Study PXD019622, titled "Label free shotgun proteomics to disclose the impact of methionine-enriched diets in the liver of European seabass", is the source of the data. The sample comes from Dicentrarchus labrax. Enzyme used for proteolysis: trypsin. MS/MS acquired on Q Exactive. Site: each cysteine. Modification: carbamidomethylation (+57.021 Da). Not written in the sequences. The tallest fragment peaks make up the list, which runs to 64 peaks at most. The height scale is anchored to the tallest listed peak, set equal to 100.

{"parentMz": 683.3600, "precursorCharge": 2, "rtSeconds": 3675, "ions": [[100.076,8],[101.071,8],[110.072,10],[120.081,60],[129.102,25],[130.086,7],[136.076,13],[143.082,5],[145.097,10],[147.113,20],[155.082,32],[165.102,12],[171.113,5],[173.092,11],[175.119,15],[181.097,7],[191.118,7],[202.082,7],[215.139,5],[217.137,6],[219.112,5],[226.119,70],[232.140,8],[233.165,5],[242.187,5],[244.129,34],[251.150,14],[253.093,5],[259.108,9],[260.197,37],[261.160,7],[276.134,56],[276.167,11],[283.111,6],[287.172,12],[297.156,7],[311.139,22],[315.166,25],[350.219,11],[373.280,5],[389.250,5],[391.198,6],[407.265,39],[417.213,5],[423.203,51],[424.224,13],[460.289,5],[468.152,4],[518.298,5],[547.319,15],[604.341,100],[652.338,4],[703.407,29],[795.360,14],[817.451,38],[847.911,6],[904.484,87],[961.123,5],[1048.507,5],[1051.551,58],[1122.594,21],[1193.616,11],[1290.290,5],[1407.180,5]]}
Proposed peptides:
- ATAAFSNVGSAITR | 99%
Modified residues: none | Chemical formula: C58H96N18O20 | Monoisotopic mass: 1364.7048 Da | Intensity explained: 59% | Cleavages seen: 12 of 13 | Taxon: Dicentrarchus labrax
Annotation: 120.081 -> F immonium | 143.082 -> internal AA | 145.097 -> a2+ | 155.082 -> b2-H2O+ | 173.092 -> b2+ | 175.119 -> y1+ | 191.118 -> internal AF-CO | 202.082 -> internal SN | 215.139 -> internal IT | 219.112 -> internal AF | 226.119 -> b3-H2O+ | 244.129 -> b3+ | 276.167 -> y2+ | 287.172 -> a4+ | 297.156 -> b4-H2O+ | 315.166 -> b4+ | 389.250 -> y3+ | 391.198 -> internal TAAF | 460.289 -> y4+ | 547.319 -> y5+ | 604.341 -> y6+ | 703.407 -> y7+ | 817.451 -> y8+ | 904.484 -> y9+ | 1051.551 -> y10+ | 1122.594 -> y11+ | 1193.616 -> y12+